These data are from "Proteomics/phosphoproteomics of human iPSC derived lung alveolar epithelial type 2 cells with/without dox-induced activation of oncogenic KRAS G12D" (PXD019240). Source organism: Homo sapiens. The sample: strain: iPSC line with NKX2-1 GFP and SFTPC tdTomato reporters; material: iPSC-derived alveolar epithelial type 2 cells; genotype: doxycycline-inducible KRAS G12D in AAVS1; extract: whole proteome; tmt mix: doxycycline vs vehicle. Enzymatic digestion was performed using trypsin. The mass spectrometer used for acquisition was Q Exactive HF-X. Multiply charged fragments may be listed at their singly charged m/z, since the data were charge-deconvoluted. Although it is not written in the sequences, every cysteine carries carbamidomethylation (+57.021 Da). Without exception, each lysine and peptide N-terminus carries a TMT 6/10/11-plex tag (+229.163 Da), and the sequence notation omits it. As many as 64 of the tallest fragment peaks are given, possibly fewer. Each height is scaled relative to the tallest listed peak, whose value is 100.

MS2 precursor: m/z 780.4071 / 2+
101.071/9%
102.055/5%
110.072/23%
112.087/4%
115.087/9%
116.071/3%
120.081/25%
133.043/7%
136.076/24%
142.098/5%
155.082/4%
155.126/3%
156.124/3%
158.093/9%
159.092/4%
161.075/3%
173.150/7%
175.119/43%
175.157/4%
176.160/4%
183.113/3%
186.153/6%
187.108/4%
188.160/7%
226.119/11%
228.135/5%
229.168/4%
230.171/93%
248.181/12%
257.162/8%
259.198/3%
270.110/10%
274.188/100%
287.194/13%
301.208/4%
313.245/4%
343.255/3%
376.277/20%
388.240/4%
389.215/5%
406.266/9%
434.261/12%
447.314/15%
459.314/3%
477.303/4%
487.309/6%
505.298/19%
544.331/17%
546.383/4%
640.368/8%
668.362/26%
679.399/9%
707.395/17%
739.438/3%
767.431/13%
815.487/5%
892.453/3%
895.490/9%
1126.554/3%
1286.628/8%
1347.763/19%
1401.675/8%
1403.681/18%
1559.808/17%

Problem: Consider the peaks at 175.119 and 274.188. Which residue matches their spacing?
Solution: gap=99.069; residue=valine (V); residue mass=99.068

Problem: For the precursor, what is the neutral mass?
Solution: Computed: 1558.800 Da. Method: (m/z − 1.00728) × 2.

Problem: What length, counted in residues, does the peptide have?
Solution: 11 residues in total.

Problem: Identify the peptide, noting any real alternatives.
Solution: GFAYVQFEDVR
Confidence: 0.99

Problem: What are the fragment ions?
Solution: 175.119 -> y1; 274.188 -> y2; 389.215 -> y3; 892.453 -> y7; 1126.554 -> y9; 287.194 -> b1; 434.261 -> b2; 505.298 -> b3; 668.362 -> b4; 767.431 -> b5; 895.490 -> b6; 1286.628 -> b9; 158.093 -> y1-NH3; 257.162 -> y2-NH3; 259.198 -> a1; 406.266 -> a2; 477.303 -> a3; 640.368 -> a4; 739.438 -> a5; 1559.808 -> precursor; 228.135 -> int VQ; 101.071 -> imm. Q; 102.055 -> imm. E; 112.087 -> imm. R-NH3; 120.081 -> imm. F; 136.076 -> imm. Y; 230.171 -> whole tag

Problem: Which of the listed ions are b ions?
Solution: b1, b2, b3, b4, b5, b6 and b9.

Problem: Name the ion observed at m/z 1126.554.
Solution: At m/z 1126.554: y9, corresponding to the last 9 residues (AYVQFEDVR), charge 1+.

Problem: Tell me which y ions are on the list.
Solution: y1, y2, y3, y7 and y9.